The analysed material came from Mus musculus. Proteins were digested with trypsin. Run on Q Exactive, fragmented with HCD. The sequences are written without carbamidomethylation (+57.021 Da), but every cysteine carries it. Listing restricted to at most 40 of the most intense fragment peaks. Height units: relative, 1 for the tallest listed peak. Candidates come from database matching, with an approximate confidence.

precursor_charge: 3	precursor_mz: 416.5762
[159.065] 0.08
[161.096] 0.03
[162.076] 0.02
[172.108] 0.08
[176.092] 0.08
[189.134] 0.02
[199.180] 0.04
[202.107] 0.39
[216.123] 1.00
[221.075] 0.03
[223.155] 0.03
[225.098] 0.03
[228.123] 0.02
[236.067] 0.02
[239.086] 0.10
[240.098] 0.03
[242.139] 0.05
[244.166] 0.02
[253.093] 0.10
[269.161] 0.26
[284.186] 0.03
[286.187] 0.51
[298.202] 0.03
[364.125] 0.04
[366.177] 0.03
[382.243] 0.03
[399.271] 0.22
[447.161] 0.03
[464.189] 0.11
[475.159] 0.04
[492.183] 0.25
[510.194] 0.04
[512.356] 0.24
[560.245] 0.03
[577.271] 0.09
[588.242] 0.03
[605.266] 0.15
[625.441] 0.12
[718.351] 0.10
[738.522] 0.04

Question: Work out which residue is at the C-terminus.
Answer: That is arginine (R).

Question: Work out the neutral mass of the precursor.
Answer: 1246.707 Da, calculated as (m/z − 1.00728) × 3.

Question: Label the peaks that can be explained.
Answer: 172.108 (y1-NH3) | 189.134 (y1) | 225.098 (DH-CO internal) | 240.098 (b2-H2O) | 253.093 (DH internal) | 269.161 (y2-NH3) | 286.187 (y2) | 366.177 (DHI internal) | 382.243 (y3-NH3) | 399.271 (y3) | 492.183 (b4-H2O) | 510.194 (b4) | 512.356 (y4) | 605.266 (b5-H2O) | 625.441 (y5) | 718.351 (b6-H2O) | 738.522 (y6)

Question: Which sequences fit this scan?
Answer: EQDHIIIIPR[+14.0157]
How sure: 90%

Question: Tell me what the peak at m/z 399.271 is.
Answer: The ion at m/z 399.271 is y3, corresponding to the last 3 residues (IPR), charge 1+.

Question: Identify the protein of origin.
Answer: Gamma-adducin (Add3, Q9QYB5), residues 168 to 177.

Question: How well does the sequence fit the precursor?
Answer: Compared with the calculated m/z (416.5751), the error amounts to +2.7 ppm.